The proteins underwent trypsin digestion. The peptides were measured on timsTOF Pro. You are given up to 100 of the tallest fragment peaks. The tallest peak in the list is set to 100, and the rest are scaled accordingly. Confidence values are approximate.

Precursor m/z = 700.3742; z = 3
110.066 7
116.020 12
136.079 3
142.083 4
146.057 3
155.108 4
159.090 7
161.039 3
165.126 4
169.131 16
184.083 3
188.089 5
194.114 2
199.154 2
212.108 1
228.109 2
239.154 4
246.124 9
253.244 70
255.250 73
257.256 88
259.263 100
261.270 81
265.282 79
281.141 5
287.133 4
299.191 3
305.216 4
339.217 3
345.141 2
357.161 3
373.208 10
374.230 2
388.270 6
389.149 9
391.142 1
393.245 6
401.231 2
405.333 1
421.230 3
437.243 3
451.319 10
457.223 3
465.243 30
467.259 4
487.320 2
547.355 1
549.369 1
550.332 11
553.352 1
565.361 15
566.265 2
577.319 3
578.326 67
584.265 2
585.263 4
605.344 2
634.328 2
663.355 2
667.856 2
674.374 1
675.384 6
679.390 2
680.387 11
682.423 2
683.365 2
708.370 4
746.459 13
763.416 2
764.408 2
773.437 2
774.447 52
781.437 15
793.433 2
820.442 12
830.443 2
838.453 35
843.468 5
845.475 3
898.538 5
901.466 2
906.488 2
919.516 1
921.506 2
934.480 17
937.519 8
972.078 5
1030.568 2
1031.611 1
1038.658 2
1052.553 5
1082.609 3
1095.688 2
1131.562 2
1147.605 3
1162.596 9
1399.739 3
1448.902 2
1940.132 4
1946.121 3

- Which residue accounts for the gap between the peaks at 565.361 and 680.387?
  They sit 115.026 apart, and that matches aspartate (D) (residue mass 115.027).

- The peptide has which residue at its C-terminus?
  Lysine (K)

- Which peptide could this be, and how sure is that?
  - (tmtpro)-C(cam)LPVC(cam)IDVGTDNK(tmtpro) (confidence 99%)

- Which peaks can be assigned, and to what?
  305.216: cleaved tag
357.161: int PVC(cam)
389.149: int C(cam)ID
437.243: a_1
451.319: y_1
465.243: b_1
550.332: a_2
565.361: y_2
578.326: b_2
663.355: y_3-NH3
675.384: b_3
680.387: y_3
763.416: y_4-H2O
764.408: y_4-NH3
774.447: b_4
781.437: y_4
820.442: y_5-H2O
838.453: y_5
906.488: a_5
919.516: y_6-H2O
934.480: b_5
937.519: y_6
1052.553: y_7
1162.596: b_7

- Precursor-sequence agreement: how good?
  Referenced to the computed m/z of 700.3755, the error is -1.9 ppm.

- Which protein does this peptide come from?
  Malic enzyme (Me2, A0A9J7FCB0), residues 280 to 292.

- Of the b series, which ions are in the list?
  b1, b2, b3, b4, b5 and b7.